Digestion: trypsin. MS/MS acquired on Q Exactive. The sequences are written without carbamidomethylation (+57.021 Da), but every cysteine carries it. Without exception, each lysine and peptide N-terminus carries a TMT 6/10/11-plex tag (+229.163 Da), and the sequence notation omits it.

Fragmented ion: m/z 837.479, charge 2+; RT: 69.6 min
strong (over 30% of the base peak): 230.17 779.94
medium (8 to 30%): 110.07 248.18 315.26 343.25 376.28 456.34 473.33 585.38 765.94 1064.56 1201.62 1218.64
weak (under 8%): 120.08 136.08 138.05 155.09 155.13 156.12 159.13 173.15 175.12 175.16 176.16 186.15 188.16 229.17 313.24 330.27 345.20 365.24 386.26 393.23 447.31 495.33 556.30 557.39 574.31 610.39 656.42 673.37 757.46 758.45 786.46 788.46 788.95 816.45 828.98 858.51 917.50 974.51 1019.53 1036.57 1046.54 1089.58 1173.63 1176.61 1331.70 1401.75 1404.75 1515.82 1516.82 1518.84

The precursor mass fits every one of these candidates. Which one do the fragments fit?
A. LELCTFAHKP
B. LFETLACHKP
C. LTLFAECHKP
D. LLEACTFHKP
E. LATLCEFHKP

D fits best. Number of matched b and y ions: 9 for A, 7 for B, 8 for C, 15 for D and 11 for E.

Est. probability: 99%
Labelled peaks: [(110.07, "immonium H"), (120.08, "immonium F"), (230.17, "cleaved tag"), (315.26, "a1"), (343.25, "b1"), (456.34, "b2"), (473.33, "y2"), (495.33, "int(HK)"), (557.39, "a3"), (585.38, "b3"), (610.39, "y3"), (656.42, "b4"), (757.46, "y4"), (779.94, "b9^2"), (788.46, "a5"), (816.45, "b5"), (858.51, "y5"), (917.50, "b6"), (1036.57, "a7"), (1046.54, "b7-H2O"), (1064.56, "b7"), (1089.58, "y7"), (1173.63, "a8"), (1201.62, "b8"), (1331.70, "y9")]